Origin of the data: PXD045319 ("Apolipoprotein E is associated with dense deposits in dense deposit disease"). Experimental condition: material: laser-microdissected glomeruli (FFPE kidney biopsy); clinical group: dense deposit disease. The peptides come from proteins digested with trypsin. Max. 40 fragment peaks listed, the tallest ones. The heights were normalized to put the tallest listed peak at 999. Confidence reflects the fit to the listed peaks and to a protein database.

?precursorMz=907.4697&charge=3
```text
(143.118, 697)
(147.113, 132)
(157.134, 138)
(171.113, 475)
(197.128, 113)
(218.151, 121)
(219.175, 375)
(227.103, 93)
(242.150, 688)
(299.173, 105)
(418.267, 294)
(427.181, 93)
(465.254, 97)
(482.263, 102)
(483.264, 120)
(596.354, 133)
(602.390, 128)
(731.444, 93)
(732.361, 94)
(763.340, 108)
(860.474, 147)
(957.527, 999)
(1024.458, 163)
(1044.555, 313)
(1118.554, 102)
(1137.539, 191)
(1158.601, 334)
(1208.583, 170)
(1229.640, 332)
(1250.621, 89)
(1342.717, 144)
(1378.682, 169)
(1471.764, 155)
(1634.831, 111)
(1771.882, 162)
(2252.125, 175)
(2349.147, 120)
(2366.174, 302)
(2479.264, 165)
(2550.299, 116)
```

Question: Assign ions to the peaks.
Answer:
y1 +K 147.113
y2 +A 218.151
y4 +SL 418.267
y6 +AI 602.390
y8 +EE 860.474
y9 +P 957.527
y10 +S 1044.555
y11 +N 1158.601
y12 +A 1229.640
y13 +I 1342.717
y14 +E 1471.764
y15 +Y 1634.831
y16 +H 1771.882
y20 2252.125
y21 +N 2366.174
y22 +L 2479.264
y23 +A 2550.299
b2 +GL 171.113
b3 +A 242.150
b12 1378.682
y21-NH3 2349.147
a2 143.118
int. PE 227.103
int. ALN 299.173
int. PEEA 427.181

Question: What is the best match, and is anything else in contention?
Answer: GLALNFSVFHYEIANSPEEAISLAK
Probability: 99%

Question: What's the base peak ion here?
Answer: The ion at m/z 957.527 is y9, corresponding to the last 9 residues (PEEAISLAK), charge 1+.

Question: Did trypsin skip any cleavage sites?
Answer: The peptide contains none.

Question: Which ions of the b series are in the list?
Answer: b2, b3 and b12.